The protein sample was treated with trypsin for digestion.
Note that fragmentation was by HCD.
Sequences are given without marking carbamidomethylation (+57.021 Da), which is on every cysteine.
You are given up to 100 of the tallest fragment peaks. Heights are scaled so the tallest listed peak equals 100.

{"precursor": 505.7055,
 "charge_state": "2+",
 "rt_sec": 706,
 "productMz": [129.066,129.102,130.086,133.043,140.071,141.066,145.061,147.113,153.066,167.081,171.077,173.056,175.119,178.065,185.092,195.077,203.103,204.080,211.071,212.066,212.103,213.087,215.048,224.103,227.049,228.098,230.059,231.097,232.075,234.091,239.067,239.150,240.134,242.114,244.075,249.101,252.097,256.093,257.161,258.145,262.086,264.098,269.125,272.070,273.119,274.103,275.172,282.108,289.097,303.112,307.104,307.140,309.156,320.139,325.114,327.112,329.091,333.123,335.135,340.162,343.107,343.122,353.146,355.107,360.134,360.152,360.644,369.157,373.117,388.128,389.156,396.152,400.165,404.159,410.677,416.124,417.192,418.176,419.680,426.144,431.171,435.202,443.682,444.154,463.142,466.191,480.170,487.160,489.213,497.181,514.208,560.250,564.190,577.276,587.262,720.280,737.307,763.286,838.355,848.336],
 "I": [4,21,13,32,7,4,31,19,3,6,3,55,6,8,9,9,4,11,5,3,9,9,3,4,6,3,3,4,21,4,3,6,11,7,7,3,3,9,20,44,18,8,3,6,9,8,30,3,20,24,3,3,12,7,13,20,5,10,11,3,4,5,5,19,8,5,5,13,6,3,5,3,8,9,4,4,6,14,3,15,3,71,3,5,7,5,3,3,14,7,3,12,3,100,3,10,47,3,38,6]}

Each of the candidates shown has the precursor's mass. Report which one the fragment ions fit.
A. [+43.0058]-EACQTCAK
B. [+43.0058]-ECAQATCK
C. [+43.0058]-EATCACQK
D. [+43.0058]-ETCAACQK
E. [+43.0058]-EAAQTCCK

[+43.0058]-ETCAACQK, choice D. Tally of matched b and y ions: 4 for A, 5 for B, 6 for C, 10 for D and 5 for E.

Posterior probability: 0.99
Assignments: y1-H2O+ = 129.102 | y1-NH3+ = 130.086 | imm. C(cam) = 133.043 | a1+ = 145.061 | y1+ = 147.113 | b1+ = 173.056 | int CA-CO = 204.080 | int CA = 232.075 | int TC-CO = 234.091 | int TC-H2O = 244.075 | b2-H2O+ = 256.093 | y2-H2O+ = 257.161 | y2-NH3+ = 258.145 | int TC = 262.086 | b2+ = 274.103 | y2+ = 275.172 | int CQ = 289.097 | int CAA = 303.112 | int TCA = 333.123 | int ACQ = 360.134 | y6-NH3++ = 360.644 | y6++ = 369.157 | int TCAA = 404.159 | y7-H2O++ = 410.677 | b3-H2O+ = 416.124 | y3-H2O+ = 417.192 | y3-NH3+ = 418.176 | y7++ = 419.680 | int AACQ = 431.171 | y3+ = 435.202 | int CAAC = 463.142 | b4-H2O+ = 487.160 | y4-NH3+ = 489.213 | y5-NH3+ = 560.250 | y5+ = 577.276 | y6-NH3+ = 720.280 | y6+ = 737.307 | y7+ = 838.355